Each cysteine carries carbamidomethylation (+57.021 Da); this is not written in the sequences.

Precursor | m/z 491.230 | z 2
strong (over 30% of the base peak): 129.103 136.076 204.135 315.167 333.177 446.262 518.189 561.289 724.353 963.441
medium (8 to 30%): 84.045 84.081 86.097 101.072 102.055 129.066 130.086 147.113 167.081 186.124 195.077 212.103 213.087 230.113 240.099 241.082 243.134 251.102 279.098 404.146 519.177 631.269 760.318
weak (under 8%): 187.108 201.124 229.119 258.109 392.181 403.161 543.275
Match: QEYDLEGK
Chance of being right: 0.99
Formula: C42H64N10O17 | Calculated monoisotopic mass: 980.4451 Da | Explained intensity: 84% | Backbone bonds with an ion: 6 of 7 | Neutral mass: 980.445 Da | Order not shown by the fragments: Q1-E2
Annotation:
147.113 → y1
204.135 → y2
333.177 → y3
446.262 → y4
561.289 → y5
724.353 → y6
258.109 → b2
129.103 → y1-H2O
130.086 → y1-NH3
186.124 → y2-H2O
187.108 → y2-NH3
315.167 → y3-H2O
543.275 → y5-H2O
240.099 → b2-H2O
241.082 → b2-NH3
403.161 → b3-H2O
404.146 → b3-NH3
518.189 → b4-H2O
519.177 → b4-NH3
631.269 → b5-H2O
760.318 → b6-H2O
101.072 → a1
230.113 → a2
201.124 → internal DL-CO
229.119 → internal DL
243.134 → internal LE
251.102 → internal YD-CO
279.098 → internal YD
392.181 → internal YDL
84.045 → imm(E-H2O)
84.081 → imm(K-NH3)
86.097 → imm(L/I)
102.055 → imm(E)
136.076 → imm(Y)

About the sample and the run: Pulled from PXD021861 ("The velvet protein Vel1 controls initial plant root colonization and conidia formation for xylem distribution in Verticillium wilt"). The material is from Verticillium dahliae JR2. Experimental condition: strain: JR2; material: mycelium; medium: potato dextrose medium; time: 72 h growth; extract: GFP-Trap affinity pull-down. Protease: trypsin. The mass spectrometer used for acquisition was Q Exactive HF. Processing: isotope clusters collapsed and converted to charge 1; other peaks left as measured.